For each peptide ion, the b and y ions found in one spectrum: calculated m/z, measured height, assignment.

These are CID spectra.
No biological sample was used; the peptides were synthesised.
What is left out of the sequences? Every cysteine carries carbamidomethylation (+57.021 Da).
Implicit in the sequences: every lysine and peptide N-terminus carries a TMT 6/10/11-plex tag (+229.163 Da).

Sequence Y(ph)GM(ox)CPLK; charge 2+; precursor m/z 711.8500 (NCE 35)
(376.276 73%) = y1
(473.200 29%) = b1
(489.360 6%) = y2
(530.221 10%) = b2
(586.413 100%) = y3
(677.257 16%) = b3
(746.443 43%) = y4
(837.287 29%) = b4
(893.479 5%) = y5
(934.340 2%) = b5
(950.500 22%) = y6
(1047.424 40%) = b6

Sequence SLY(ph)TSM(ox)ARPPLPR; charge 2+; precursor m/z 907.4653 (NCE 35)
(272.172 9%) = y2
(317.202 5%) = b1
(430.286 8%) = b2
(477.271 1%) = y8(2+)
(482.309 3%) = y4
(520.787 1%) = y9(2+)
(571.311 1%) = y10(2+)
(579.361 100%) = y5
(673.316 15%) = b3
(692.826 1%) = y11(2+)
(735.462 19%) = y6
(749.368 4%) = y12(2+)
(771.883 7%) = b11(2+)
(774.364 7%) = b4
(806.500 22%) = y7
(820.409 12%) = b12(2+)
(861.396 8%) = b5
(953.535 4%) = y8
(1008.431 4%) = b6
(1040.567 8%) = y9
(1079.468 13%) = b7
(1141.615 11%) = y10
(1235.569 49%) = b8
(1384.644 6%) = y11
(1497.728 5%) = y12
(1542.759 20%) = b11
(1639.812 4%) = b12

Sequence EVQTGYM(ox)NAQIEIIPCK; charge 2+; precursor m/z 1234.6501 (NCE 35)
(359.213 1%) = b1
(376.276 6%) = y1
(458.281 3%) = b2
(536.306 3%) = y2
(586.340 5%) = b3
(633.359 100%) = y3
(687.387 4%) = b4
(744.409 3%) = b5
(746.443 19%) = y4
(859.527 8%) = y5
(907.472 8%) = b6
(988.570 12%) = y6
(1054.508 3%) = b7
(1055.547 2%) = y16(2+)
(1101.654 7%) = y7
(1168.551 4%) = b8
(1239.588 2%) = b9
(1300.750 3%) = y9
(1367.646 8%) = b10
(1414.793 4%) = y10
(1480.730 8%) = b11
(1561.828 2%) = y11
(1609.773 7%) = b12
(1722.857 14%) = b13
(1724.891 2%) = y12
(1781.913 2%) = y13
(1835.941 39%) = b14
(1882.960 2%) = y14

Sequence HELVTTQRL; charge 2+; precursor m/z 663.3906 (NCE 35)
(288.203 2%) = y2
(354.716 7%) = b4(2+)
(367.229 40%) = b1
(405.240 3%) = b5(2+)
(416.262 4%) = y3
(455.763 3%) = b6(2+)
(496.272 58%) = b2
(517.309 11%) = y4
(519.793 5%) = b7(2+)
(597.843 100%) = b8(2+)
(609.356 42%) = b3
(618.357 33%) = y5
(708.424 58%) = b4
(717.425 37%) = y6
(809.472 18%) = b5
(830.509 84%) = y7
(910.520 6%) = b6
(959.552 70%) = y8
(1038.578 9%) = b7

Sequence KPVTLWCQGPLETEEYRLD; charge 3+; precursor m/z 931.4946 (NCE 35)
(294.218 3%) = b1(2+)
(342.744 2%) = b2(2+)
(392.278 7%) = b3(2+)
(403.230 7%) = y3
(412.693 1%) = y6(2+)
(442.802 29%) = b4(2+)
(463.217 2%) = y7(2+)
(499.344 48%) = b5(2+)
(527.738 2%) = y8(2+)
(566.293 33%) = y4
(584.280 2%) = y9(2+)
(587.428 41%) = b1
(592.384 44%) = b6(2+)
(632.806 5%) = y10(2+)
(661.317 5%) = y11(2+)
(672.399 30%) = b7(2+)
(684.481 3%) = b2
(695.336 22%) = y5
(725.346 4%) = y12(2+)
(736.428 63%) = b8(2+)
(764.939 100%) = b9(2+)
(783.549 11%) = b3
(805.362 7%) = y13(2+)
(813.466 8%) = b10(2+)
(824.378 18%) = y6
(870.008 29%) = b11(2+)
(884.597 18%) = b4
(898.401 12%) = y14(2+)
(925.426 2%) = y7
(934.529 6%) = b12(2+)
(954.943 3%) = y15(2+)
(985.053 5%) = b13(2+)
(997.681 31%) = b5
(1005.467 2%) = y16(2+)
(1049.574 13%) = b14(2+)
(1054.469 27%) = y8
(1055.001 17%) = y17(2+)
(1103.528 5%) = y18(2+)
(1114.095 29%) = b15(2+)
(1167.553 6%) = y9
(1183.760 20%) = b6
(1195.627 12%) = b16(2+)
(1264.606 42%) = y10
(1273.677 6%) = b17(2+)
(1321.627 52%) = y11
(1343.791 10%) = b7
(1449.686 6%) = y12
(1471.850 8%) = b8
(1528.871 8%) = b9
(1609.716 9%) = y13
(1795.796 4%) = y14

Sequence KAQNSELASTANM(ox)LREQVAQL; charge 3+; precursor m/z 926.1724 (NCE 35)
(331.198 6%) = y3
(494.303 3%) = b5(2+)
(558.325 3%) = y5
(558.824 26%) = b6(2+)
(587.428 9%) = b1
(615.366 24%) = b7(2+)
(650.885 29%) = b8(2+)
(687.367 3%) = y6
(694.401 21%) = b9(2+)
(695.361 6%) = y12(2+)
(738.877 6%) = y13(2+)
(744.925 12%) = b10(2+)
(774.396 18%) = y14(2+)
(780.443 18%) = b11(2+)
(786.524 9%) = b3
(830.938 6%) = y15(2+)
(837.465 24%) = b12(2+)
(843.468 18%) = y7
(895.459 12%) = y16(2+)
(900.567 9%) = b4
(910.982 9%) = b13(2+)
(956.552 9%) = y8
(967.524 21%) = b14(2+)
(1045.575 21%) = b15(2+)
(1060.026 3%) = y19(2+)
(1103.588 3%) = y9
(1110.096 21%) = b16(2+)
(1116.641 6%) = b6
(1174.126 53%) = b17(2+)
(1217.631 12%) = y10
(1223.660 94%) = b18(2+)
(1229.725 6%) = b7
(1259.178 100%) = b19(2+)
(1288.668 9%) = y11
(1300.763 6%) = b8
(1323.208 6%) = b20(2+)
(1389.715 3%) = y12
(1476.748 6%) = y13
(1547.785 3%) = y14

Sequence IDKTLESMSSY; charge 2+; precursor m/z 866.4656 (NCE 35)
(343.254 7%) = b1
(356.145 1%) = y3
(458.281 62%) = b2
(515.339 26%) = b5(2+)
(574.218 2%) = y5
(579.860 100%) = b6(2+)
(623.376 93%) = b7(2+)
(688.897 49%) = b8(2+)
(695.342 1%) = y10(2+)
(703.260 3%) = y6
(732.413 73%) = b9(2+)
(775.929 43%) = b10(2+)
(815.539 6%) = b3
(816.344 4%) = y7
(916.587 6%) = b4
(917.392 2%) = y8
(1029.671 10%) = b5
(1158.714 18%) = b6
(1245.745 6%) = b7
(1274.650 43%) = y9
(1376.786 4%) = b8
(1389.677 12%) = y10
(1463.818 2%) = b9

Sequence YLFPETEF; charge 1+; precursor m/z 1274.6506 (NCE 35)
(393.234 15%) = b1
(506.318 42%) = b2
(622.272 10%) = y5
(653.386 100%) = b3
(750.439 2%) = b4
(769.340 7%) = y6
(879.481 28%) = b5
(882.424 1%) = y7
(980.529 19%) = b6
(1109.572 49%) = b7

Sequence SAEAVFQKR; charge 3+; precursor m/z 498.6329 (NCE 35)
(175.119 11%) = y1
(317.202 6%) = b1
(388.239 6%) = b2
(404.256 4%) = y4(2+)
(453.790 6%) = y5(2+)
(517.282 34%) = b3
(553.830 4%) = y7(2+)
(588.319 45%) = b4
(589.348 19%) = y8(2+)
(660.435 100%) = y3
(687.387 36%) = b5
(807.504 4%) = y4
(834.456 6%) = b6
(962.514 2%) = b7